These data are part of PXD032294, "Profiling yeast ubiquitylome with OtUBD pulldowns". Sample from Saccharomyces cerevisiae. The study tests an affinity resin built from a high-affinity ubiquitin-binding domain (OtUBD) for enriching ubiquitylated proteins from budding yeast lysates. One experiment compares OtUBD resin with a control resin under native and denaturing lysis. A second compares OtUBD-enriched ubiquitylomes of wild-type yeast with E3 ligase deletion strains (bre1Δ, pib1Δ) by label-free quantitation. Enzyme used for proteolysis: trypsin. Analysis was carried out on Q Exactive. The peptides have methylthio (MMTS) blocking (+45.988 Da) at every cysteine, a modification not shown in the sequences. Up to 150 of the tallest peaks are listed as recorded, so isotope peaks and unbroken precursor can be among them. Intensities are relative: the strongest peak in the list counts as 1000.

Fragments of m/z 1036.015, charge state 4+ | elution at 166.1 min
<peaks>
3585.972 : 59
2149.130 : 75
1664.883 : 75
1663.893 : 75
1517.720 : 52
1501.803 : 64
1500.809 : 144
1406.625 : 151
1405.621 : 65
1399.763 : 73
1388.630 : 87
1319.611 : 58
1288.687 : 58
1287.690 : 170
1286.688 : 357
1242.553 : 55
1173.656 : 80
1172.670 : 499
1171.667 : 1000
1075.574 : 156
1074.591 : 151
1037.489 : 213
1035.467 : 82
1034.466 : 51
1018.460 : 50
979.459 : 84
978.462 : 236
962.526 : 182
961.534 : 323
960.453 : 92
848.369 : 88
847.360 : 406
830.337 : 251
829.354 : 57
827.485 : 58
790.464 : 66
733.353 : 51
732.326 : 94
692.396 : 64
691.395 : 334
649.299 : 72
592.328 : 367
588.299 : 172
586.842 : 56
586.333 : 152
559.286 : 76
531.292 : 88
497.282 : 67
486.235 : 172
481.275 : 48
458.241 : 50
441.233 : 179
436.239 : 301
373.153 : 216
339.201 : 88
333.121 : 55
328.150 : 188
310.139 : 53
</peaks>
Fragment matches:
* 310.139 = int(PTE-18)
* 328.150 = int(PTE)
* 333.121 = int(NAM(ox))
* 339.201 = int(PLQ)
* 373.153 = int(PM(ox)Q)
* 436.239 = y4
* 441.233 = int(PTEL)
* 481.275 = y10^2
* 486.235 = int(PM(ox)QL)
* 559.286 = int(PLQGY)
* 586.333 = y12^2
* 588.299 = int(PTELF)
* 592.328 = y6
* 649.299 = int(PM(ox)QLY)
* 691.395 = y7
* 692.396 = y7 13C
* 790.464 = y8
* 829.354 = b8-18
* 830.337 = b8-17
* 847.360 = b8
* 848.369 = b8 13C
* 961.534 = y10
* 1074.591 = y11
* 1171.667 = y12
* 1172.670 = y12 13C
* 1242.553 = b12
* 1286.688 = y13
* 1287.690 = y13 13C
* 1288.687 = y13 13C2
* 1388.630 = b13-17
* 1399.763 = y14
* 1405.621 = b13
* 1500.809 = y15
* 1501.803 = y15 13C
* 1663.893 = y16
* 1664.883 = y16 13C
* 2149.130 = y20
Candidate peptides:
1. DTLNAM(ox)NAPLQGYPTELFPM(ox)QLYTLDPLGNVVGVTSTK (prob. 0.90)
Modifications: oxidation on M6 and oxidation on M20 | Elemental formula: C184H290N44O60S2 | Monoisotopic mass: 4140.0435 Da | Intensity explained: 77% | Cleavages seen: 15 of 37 | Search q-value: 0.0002 | Protein: ATP-dependent 6-phosphofructokinase subunit beta (PFK2, P16862) | Protein's organism: Saccharomyces cerevisiae | Neutral mass: 4140.031 Da